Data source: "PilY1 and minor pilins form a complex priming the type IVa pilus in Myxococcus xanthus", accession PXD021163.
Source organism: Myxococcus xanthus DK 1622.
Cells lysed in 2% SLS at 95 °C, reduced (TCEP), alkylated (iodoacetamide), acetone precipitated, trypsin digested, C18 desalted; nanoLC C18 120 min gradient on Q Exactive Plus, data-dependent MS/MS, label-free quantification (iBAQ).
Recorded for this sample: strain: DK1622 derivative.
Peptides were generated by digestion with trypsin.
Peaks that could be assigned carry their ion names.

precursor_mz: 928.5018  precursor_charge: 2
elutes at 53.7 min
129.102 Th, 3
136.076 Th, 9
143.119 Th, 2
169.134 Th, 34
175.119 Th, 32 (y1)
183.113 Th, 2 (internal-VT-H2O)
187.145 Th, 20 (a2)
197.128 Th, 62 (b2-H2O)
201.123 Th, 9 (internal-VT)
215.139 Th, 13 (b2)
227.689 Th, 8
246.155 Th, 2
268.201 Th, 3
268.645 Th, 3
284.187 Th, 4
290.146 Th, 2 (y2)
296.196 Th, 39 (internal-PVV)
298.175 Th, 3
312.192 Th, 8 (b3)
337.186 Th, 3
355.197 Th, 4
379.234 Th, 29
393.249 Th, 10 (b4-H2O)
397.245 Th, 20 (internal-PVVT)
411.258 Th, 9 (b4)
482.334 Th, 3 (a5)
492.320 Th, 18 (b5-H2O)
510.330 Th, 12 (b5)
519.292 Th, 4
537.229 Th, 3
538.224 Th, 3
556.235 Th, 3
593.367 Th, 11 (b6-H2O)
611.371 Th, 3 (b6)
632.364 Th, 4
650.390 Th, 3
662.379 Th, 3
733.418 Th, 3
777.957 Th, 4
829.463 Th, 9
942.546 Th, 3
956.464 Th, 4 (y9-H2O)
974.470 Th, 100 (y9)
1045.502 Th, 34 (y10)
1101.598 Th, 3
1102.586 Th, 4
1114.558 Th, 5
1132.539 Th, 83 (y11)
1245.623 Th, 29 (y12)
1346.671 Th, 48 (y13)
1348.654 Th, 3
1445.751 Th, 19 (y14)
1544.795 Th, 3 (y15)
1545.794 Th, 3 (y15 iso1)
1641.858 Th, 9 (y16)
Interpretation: TLPVVTLSAPSGGWTVDR
Estimated confidence: secure, 99%
Alternative assignments: nothing close
Elemental formula: C83H134N22O26; Calculated mass: 1854.9840 Da; Precursor mass error: +2.7 ppm; Bonds covered: 10 of 17; Protein: DUF2135 domain-containing protein (MXAN_0582, Q1DES3); Location: 31-48; Stretches of unproven order: T1-L2, P10-V16